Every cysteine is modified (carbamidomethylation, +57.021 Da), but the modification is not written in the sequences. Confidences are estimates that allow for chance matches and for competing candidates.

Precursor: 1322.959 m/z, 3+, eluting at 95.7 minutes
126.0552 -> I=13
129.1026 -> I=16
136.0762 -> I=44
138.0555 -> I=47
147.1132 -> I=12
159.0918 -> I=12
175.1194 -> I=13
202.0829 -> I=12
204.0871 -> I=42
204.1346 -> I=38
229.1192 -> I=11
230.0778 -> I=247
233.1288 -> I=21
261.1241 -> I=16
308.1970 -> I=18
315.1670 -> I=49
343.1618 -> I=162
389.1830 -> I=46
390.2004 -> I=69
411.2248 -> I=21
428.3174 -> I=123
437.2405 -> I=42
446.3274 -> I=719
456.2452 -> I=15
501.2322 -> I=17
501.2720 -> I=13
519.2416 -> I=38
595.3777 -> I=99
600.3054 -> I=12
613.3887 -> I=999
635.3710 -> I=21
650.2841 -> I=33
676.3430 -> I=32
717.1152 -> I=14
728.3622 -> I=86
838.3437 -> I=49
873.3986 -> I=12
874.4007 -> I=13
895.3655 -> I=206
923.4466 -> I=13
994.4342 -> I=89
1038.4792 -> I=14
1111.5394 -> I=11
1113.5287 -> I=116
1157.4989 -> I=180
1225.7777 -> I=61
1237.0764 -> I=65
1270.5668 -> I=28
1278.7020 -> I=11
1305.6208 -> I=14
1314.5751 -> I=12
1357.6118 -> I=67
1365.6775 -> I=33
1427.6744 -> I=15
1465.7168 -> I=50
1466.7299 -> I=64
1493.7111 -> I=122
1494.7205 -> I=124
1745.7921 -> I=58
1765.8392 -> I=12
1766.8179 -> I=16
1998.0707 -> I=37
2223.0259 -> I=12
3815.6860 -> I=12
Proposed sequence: DNLIDANGGSRPPWPPLEYQPYQSIYVGGMMEGEGK via the M+1 peak
Reliability: probable
Mods: none | Calculated monoisotopic mass: 3964.8400 Da | From protein: Breakpoint cluster region protein (BCR, P11274) | Organism: Homo sapiens | Neutral mass: 3965.855 Da (M+1 peak) | Order not shown by the fragments: D1-N2, D5-R11, P12-W14, P15-Q20, P21-Q23, S24-I25, G29-M30, G33-E34
Explained peaks:
129.1026: y1-H2O
136.0762: imm Y
147.1132: y1
159.0918: imm W
202.0829: a2
204.1346: y2
230.0778: b2
308.1970: internal PPL
315.1670: a3
343.1618: b3
389.1830: internal YQP
390.2004: y4
437.2405: internal PPLE
456.2452: b4
501.2322: y5-H2O
519.2416: y5
600.3054: internal PPLEY
650.2841: y6
728.3622: internal PPLEYQ
838.3437: y8
873.3986: y16^2
895.3655: y9
994.4342: y10
1113.5287: b11
1157.4989: y11
1237.0764: y22^2
1357.6118: y13
1465.7168: a14
1466.7299: a14 M+1
1493.7111: b14
1494.7205: b14 M+1
1745.7921: y16

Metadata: The analysed material came from Homo sapiens. Recorded for this sample: material: kidney tissue; method: LC-MS/MS, Q Exactive HF. Proteins were subjected to digestion with trypsin. Fragment ions were generated by HCD.